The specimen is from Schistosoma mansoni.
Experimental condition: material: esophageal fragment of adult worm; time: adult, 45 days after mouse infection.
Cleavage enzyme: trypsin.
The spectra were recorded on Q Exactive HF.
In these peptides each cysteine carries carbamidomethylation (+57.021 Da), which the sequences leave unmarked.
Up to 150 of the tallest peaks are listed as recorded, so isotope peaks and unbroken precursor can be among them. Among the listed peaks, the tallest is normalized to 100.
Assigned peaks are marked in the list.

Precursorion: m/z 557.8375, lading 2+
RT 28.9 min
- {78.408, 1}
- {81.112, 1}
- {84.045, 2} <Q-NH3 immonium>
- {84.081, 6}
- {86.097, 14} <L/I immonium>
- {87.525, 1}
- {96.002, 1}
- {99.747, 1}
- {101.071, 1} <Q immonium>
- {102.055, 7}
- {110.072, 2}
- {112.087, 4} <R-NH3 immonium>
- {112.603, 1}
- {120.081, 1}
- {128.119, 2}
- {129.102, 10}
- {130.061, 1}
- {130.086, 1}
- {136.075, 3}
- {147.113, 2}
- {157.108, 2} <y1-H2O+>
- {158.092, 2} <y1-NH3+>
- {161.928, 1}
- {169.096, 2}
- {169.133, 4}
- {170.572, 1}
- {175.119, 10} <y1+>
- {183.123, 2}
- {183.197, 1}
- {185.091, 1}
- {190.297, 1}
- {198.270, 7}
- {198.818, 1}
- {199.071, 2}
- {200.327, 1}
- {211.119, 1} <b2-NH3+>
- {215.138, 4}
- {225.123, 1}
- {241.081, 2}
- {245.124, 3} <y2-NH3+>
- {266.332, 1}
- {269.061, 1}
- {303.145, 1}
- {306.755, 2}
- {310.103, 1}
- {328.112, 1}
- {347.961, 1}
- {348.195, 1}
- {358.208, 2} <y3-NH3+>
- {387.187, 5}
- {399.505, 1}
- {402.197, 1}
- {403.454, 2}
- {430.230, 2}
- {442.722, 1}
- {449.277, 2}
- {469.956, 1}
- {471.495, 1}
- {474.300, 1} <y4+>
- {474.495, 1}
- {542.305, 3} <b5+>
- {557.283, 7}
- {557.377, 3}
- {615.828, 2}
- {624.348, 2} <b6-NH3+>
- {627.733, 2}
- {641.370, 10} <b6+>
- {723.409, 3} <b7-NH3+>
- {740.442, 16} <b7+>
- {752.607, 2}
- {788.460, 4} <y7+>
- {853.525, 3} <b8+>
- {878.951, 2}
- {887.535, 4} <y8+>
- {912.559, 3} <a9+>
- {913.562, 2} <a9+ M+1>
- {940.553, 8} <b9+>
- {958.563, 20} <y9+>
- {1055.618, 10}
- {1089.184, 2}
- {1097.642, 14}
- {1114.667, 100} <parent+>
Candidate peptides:
- RAVSQVVLSR (0.99)
Modifications: none
Monoisotopic mass: 1113.6618 Da
Mass error: -1.2 ppm
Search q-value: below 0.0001
Precursor neutral mass: 1113.660 Da
Stretches of unproven order: S4-Q5